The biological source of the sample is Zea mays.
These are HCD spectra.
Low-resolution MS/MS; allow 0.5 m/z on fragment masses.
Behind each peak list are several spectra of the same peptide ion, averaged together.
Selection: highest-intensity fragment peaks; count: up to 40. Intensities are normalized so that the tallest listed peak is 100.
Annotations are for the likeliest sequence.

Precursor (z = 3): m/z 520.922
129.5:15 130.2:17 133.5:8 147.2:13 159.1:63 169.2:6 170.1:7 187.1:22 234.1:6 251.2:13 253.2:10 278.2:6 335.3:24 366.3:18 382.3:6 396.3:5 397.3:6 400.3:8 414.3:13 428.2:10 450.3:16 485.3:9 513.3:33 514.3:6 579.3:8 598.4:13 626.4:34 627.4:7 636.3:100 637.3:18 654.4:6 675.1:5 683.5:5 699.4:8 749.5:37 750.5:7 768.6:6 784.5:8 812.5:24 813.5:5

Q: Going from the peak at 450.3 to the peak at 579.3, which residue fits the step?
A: The peaks are 129.0 apart, matching glutamate (E) with residue mass 129.0.

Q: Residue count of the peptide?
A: The peptide has 13 residues.

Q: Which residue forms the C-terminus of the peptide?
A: K, lysine.

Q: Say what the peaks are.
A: 147.2 y1 +K, 278.2 y2 +M, 335.3 y3 +G, 450.3 y4 +D, 579.3 y5 +E, 636.3 y6 +G, 749.5 y7 +L, 251.2 b2 +IH, 366.3 b3 +D, 513.3 b4 +F, 626.4 b5 +L, 812.5 b6 +W, 130.2 y1-NH3, 485.3 a4, 598.4 y10^2 or a5, 159.1 imm(W), 514.3 b4+i, 627.4 b5+i, 637.3 y6+i, 750.5 y7+i, 813.5 b6+i

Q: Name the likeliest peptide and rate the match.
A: IHDFLWLGEDGMK [near certain]

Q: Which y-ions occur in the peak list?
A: y1, y2, y3, y4, y5, y6 and y7.

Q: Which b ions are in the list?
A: b2, b3, b4, b5 and b6.

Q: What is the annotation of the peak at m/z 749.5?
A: The peak at m/z 749.5 is y7: the last 7 residues (LGEDGMK), charge 1+.

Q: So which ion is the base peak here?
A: m/z 636.3 is labelled y6, which refers to the last 6 residues (GEDGMK), charge 1+.